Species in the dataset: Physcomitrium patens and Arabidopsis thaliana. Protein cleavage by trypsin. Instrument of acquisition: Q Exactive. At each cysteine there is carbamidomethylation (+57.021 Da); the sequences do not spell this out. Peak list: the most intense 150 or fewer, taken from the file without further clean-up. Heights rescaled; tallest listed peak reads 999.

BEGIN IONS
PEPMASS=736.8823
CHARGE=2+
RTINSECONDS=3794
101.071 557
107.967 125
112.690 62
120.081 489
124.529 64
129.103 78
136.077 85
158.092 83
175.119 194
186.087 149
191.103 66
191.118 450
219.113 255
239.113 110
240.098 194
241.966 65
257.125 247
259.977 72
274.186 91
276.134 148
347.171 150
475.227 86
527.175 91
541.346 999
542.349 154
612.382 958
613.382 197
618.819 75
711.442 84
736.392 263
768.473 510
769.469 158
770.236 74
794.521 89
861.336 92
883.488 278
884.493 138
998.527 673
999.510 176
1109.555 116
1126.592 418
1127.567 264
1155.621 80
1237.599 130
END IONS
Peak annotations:
- Imm-Q, 101.071
- Imm-F, 120.081
- y1-NH3, 158.092
- y1, 175.119
- a2, 191.118
- b2, 219.113
- internal QQ, 257.125
- y2, 274.186
- internal FQ, 276.134
- b3, 347.171
- b4, 475.227
- y5, 541.346
- y5 isotope, 542.349
- y6, 612.382
- y6 isotope, 613.382
- y12-H2O 2+, 618.819
- y7, 711.442
- y8, 768.473
- y9, 883.488
- y9 isotope, 884.493
- y10, 998.527
- y11-NH3, 1109.555
- y11, 1126.592
- y12-NH3, 1237.599
Candidate peptides:
#1 AFQQDN(+0.98)GVAPGLVR (very strong)
Modified residues: deamidation on N6
Calculated monoisotopic mass: 1471.7419 Da
Precursor error: +5.5 ppm
Explained intensity: 76%
Cleavages seen: 10 of 13
Organism: Physcomitrium patens
Measured neutral mass: 1471.750 Da
Residues the ladder does not order: A1-F2, P10-L12